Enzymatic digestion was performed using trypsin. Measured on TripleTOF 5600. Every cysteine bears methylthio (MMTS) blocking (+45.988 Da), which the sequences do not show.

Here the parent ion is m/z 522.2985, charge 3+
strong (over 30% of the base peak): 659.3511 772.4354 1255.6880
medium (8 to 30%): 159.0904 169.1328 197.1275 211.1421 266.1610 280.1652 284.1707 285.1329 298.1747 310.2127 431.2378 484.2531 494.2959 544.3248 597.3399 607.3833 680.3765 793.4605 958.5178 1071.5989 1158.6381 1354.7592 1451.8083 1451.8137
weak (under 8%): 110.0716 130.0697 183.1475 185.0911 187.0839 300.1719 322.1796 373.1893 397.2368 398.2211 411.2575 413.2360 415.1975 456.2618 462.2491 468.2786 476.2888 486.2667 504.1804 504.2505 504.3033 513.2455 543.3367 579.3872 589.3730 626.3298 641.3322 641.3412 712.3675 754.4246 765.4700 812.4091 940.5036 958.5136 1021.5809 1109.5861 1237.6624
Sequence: LPVPSLWLDIFHK
Confidence in the match: very strong
Calculated mass: 1563.8813 Da | Observed mass: 1563.874 Da
Interpreted peaks: 110.0716 imm(H); 159.0904 imm(W); 169.1328 PV-CO internal; 183.1475 a2; 185.0911 PS internal; 197.1275 PV internal; 211.1421 b2; 266.1610 y2-H2O; 280.1652 PSL-H2O internal; 284.1707 y2; 285.1329 FH internal; 298.1747 PSL internal; 300.1719 LW internal; 310.2127 b3; 398.2211 IFH internal; 415.1975 WLD internal; 431.2378 y3; 476.2888 b5-H2O; 484.2531 PSLW internal; 494.2959 b5; 513.2455 DIFH internal; 544.3248 y4; 579.3872 a6; 589.3730 b6-H2O; 597.3399 PSLWL internal; 607.3833 b6; 641.3412 y5-H2O; 659.3511 y5; 680.3765 PVPSLW internal; 712.3675 PSLWLD internal; 754.4246 y6-H2O; 765.4700 a7; 772.4354 y6; 793.4605 b7; 940.5036 y7-H2O; 958.5136 y7; 1021.5809 b9; 1071.5989 y8; 1158.6381 y9; 1237.6624 y10-H2O; 1255.6880 y10; 1354.7592 y11; 1451.8083 y12